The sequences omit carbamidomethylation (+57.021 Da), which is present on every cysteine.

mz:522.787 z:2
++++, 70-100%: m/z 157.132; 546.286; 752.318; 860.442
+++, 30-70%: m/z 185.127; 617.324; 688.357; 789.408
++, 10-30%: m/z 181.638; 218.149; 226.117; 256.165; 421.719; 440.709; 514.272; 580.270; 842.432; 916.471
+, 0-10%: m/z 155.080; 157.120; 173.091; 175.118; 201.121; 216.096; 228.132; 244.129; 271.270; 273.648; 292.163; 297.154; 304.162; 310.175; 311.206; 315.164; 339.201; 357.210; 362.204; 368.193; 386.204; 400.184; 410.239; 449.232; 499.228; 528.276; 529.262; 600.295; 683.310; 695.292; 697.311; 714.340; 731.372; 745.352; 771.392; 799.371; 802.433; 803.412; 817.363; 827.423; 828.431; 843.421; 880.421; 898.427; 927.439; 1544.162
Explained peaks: 155.080 int(AT-H2O), 157.132 a2, 173.091 int(AT), 185.127 b2, 216.096 int(NT), 226.117 int(ATA-H2O), 244.129 int(ATA), 256.165 b3, 273.648 y5++, 315.164 int(ATAA), 339.201 b4-H2O, 357.210 b4, 362.204 y3, 386.204 y8-H2O++, 400.184 int(PSNT), 410.239 b5-H2O, 421.719 y9-H2O++, 449.232 y4, 514.272 precursor-NH3++, 528.276 y5-H2O, 529.262 y5-NH3, 546.286 y5, 600.295 y6-NH3, 617.324 y6, 688.357 y7, 771.392 y8-H2O, 789.408 y8, 842.432 y9-H2O, 843.421 y9-NH3, 860.442 y9
Leading candidate: AIATAAPSNTK
Certainty: 99%
Modified residues: none
Elemental formula: C44H77N13O16
Monoisotopic mass: 1043.5611 Da
Bond coverage: 7 of 10
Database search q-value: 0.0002
Measured neutral mass: 1043.559 Da
Termini: one end was not made by the enzyme

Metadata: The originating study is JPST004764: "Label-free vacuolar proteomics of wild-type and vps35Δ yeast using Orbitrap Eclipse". The sample material stems from Saccharomyces cerevisiae. Vacuole isolation from stationary-phase cells; digestion with the Preomics iST kit; label-free DDA on an Orbitrap Eclipse with FAIMS (-45/-65 V); Proteome Discoverer search against UniProt yeast, 1% FDR. Peptides were produced with trypsin as the protease. The peptide ions were fragmented by HCD; the mass spectrometer was Orbitrap Eclipse.